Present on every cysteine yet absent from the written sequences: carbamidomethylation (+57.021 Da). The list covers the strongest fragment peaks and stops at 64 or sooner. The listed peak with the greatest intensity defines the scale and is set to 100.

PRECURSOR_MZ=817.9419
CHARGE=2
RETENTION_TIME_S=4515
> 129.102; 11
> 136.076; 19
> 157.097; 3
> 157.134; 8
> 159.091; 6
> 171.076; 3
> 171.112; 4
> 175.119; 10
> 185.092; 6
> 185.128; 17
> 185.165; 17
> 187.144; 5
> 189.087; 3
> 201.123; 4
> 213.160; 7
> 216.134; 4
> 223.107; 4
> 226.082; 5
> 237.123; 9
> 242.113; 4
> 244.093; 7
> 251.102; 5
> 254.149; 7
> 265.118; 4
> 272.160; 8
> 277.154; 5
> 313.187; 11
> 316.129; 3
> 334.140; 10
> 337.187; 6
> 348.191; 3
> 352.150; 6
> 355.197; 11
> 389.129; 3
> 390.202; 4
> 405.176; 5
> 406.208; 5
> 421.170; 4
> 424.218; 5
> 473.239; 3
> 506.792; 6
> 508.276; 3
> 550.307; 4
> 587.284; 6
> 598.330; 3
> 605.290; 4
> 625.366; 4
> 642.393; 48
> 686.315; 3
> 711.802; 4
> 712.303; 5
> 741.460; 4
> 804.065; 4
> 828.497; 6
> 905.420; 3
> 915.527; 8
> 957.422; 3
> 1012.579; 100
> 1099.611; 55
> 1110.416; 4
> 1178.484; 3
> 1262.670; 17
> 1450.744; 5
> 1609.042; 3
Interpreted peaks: 175.12 is y1 +R; 642.39 is y6; 741.46 is y7 +V; 828.50 is y8 +S; 915.53 is y9 +S; 1012.58 is y10 +P; 506.79 is y10^2; 1099.61 is y11 +S; 550.31 is y11^2; 1262.67 is y12 +Y; 1450.74 is y14 +ST; 185.13 is b2 +LA; 272.16 is b3 +S; 625.37 is y6-NH3; 254.15 is b3-H2O; 355.20 is b4-H2O; 605.29 is b6-H2O; 157.13 is a2; 157.10 is internal-SP-CO; 171.08 is internal-ST-H2O; 171.11 is internal-GL; 185.09 is internal-SP; 189.09 is internal-ST; 223.11 is internal-YS-CO; 237.12 is internal-TY-CO; 242.11 is internal-PSG; 251.10 is internal-YS; 265.12 is internal-TY; 334.14 is internal-STY-H2O; 352.15 is internal-STY; 136.08 is immonium Y
Top hit: LASTYSPSSVPSGLIR
How sure: high, 99%
Formula: C72H119N19O24
Calculated mass: 1633.8675 Da
Precursor error: +1.0 ppm
Bonds covered: 10 of 15
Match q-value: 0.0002
From protein: Ammonium-dependent carbamoyl phosphate synthetase (A0A0F7SR08)
Residues the ladder does not order: L1-A2, P11-I15

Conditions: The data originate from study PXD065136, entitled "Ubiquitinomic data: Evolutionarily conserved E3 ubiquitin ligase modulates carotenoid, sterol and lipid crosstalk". The analysed material came from Phaffia rhodozyma. Sample conditions: strain: CBS 6938; genotype: wild type; material: cells; time: 12 h culture; extract: K-ε-GG ubiquitin remnant peptide enrichment. Digestion of the proteins employed trypsin. These are HCD spectra acquired on Q Exactive HF-X.